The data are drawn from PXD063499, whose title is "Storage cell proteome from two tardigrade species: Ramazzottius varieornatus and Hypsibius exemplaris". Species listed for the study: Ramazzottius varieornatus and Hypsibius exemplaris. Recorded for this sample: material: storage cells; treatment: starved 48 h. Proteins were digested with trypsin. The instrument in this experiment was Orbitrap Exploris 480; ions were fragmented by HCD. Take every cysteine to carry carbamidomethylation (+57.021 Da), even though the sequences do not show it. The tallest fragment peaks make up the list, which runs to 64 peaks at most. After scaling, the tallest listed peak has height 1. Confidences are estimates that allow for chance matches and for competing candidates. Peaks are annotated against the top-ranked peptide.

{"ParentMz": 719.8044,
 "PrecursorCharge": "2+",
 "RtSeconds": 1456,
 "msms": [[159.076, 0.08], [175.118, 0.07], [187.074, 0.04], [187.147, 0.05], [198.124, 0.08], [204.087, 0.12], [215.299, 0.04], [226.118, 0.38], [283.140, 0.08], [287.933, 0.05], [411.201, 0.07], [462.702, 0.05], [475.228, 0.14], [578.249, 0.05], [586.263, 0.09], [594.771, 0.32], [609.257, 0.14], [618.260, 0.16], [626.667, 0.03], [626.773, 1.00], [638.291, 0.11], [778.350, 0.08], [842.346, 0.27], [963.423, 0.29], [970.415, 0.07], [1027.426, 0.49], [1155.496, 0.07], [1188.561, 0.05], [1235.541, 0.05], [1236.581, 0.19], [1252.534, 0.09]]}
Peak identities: y1 +R 175.118 | y4 +GQD 475.228 | y5 +Y 638.291 | y7 +GM[Oxidation] 842.346 | y8 +Q 970.415 | y9 +G 1027.426 | y10 +Q 1155.496 | y10 2+ 578.249 | y11 +P 1252.534 | y11 2+ 626.773 | b2 +GE 187.074 | y7-CH4SO 778.350 | y11-CH4SO 2+ 594.771 | y11-NH3 2+ 618.260 | a2 159.076 | int(PQ-CO) 198.124 | int(PQ) 226.118 | int(PQG) 283.140 | int(PQGQ) 411.201
Best match: GEPQGQGM[Oxidation]YGQDR
Match probability: 99%
Mods: oxidation on M8
Formula: C57H87N19O23S
Precursor error: -0.0 ppm
Protein match: Tardigrade-unique protein with predicted mitochondria targeting peptide 3 (ATPM3, A0A0E3VIU6)
Position in protein: 664-676
Order not fixed by the main ion series: G1-E2, G7-M8, G10-D12